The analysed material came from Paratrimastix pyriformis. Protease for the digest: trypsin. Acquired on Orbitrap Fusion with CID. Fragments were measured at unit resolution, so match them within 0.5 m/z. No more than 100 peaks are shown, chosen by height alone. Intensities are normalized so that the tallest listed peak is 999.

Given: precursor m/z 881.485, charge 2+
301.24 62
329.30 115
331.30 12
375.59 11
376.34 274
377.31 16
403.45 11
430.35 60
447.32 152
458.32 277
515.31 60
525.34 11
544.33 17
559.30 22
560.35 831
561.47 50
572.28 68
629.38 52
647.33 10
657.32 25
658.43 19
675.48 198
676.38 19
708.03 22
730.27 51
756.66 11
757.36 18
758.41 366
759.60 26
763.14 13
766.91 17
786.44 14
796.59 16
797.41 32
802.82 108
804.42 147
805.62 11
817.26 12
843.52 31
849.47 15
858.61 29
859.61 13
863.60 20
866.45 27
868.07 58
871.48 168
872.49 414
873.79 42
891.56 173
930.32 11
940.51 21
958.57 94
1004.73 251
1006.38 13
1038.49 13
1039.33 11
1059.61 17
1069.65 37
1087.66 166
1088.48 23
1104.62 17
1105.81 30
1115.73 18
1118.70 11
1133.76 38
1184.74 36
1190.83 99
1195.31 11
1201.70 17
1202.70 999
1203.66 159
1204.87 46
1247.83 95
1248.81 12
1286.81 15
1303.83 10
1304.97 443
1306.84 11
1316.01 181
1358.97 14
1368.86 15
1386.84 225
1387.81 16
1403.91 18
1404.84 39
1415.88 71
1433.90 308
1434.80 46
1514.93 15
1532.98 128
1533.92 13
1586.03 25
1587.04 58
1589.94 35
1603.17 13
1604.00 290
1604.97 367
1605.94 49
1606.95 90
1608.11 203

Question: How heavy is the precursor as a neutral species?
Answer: With 1.00728 as the proton mass, (m/z − 1.00728) × 2 = 1760.955 Da.

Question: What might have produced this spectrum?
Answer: [TMT6plex]-VEGGGELSEDLAK[TMT6plex]
Posterior probability: 99%
Other possibilities: none found

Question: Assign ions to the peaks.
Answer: 376.34 -> y1; 447.32 -> y2; 560.35 -> y3; 675.48 -> y4; 804.42 -> y5; 891.56 -> y6; 1004.73 -> y7; 1133.76 -> y8; 1190.83 -> y9; 1247.83 -> y10; 1304.97 -> y11; 1433.90 -> y12; 329.30 -> b1; 458.32 -> b2; 515.31 -> b3; 572.28 -> b4; 629.38 -> b5; 758.41 -> b6; 871.48 -> b7; 958.57 -> b8; 1087.66 -> b9; 1202.70 -> b10; 1386.84 -> b12; 1415.88 -> y12-H2O; 940.51 -> b8-H2O; 1069.65 -> b9-H2O; 1184.74 -> b10-H2O; 301.24 -> a1; 843.52 -> a7; 872.49 -> parent-H2O++; 377.31 -> y1 isotope; 561.47 -> y3 isotope; 676.38 -> y4 isotope; 759.60 -> b6 isotope; 805.62 -> y5 isotope; 1088.48 -> b9 isotope; 1203.66 -> b10 isotope; 1248.81 -> y10 isotope; 1387.81 -> b12 isotope; 1434.80 -> y12 isotope

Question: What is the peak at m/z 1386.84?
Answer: Assignment for m/z 1386.84: b12, i.e. the first 12 residues (VEGGGELSEDLA), charge 1+.

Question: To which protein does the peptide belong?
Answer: SPFH/Band 7/PHB domain protein (PAPYR_7212, A0ABQ8UFV8), residues 220 to 232.